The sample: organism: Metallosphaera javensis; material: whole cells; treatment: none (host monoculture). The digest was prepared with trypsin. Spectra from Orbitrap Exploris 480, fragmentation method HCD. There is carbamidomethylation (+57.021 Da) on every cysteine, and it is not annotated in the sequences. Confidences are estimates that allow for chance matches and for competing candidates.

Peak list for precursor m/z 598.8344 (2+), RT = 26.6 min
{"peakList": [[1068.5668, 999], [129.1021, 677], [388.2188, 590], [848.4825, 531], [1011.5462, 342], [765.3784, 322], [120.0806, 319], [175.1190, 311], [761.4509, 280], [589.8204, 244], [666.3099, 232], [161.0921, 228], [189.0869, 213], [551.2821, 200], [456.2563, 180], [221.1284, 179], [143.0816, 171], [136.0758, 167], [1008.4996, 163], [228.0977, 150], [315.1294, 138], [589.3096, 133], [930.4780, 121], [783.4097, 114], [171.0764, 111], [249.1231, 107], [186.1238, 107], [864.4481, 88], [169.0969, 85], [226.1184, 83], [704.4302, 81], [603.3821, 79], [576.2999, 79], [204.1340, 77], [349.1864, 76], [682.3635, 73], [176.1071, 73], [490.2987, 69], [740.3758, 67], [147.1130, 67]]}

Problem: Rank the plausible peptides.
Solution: KGYSGTLTLTR
Probability: 99%

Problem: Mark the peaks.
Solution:
1068.5668  y10
848.4825  y8
1011.5462  y9
175.1190  y1
761.4509  y7
136.0758  immonium Y
186.1238  b2
169.0969  b2-17
704.4302  y6
603.3821  y5
349.1864  b3
490.2987  y4

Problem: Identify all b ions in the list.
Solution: b2 and b3.

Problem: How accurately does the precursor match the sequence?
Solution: m/z calculated: 598.8353. Resulting error: -1.5 ppm.

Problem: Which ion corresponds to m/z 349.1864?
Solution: At m/z 349.1864: b3, corresponding to the first 3 residues (KGY), charge 1+.

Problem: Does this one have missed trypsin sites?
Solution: 1, namely after K1.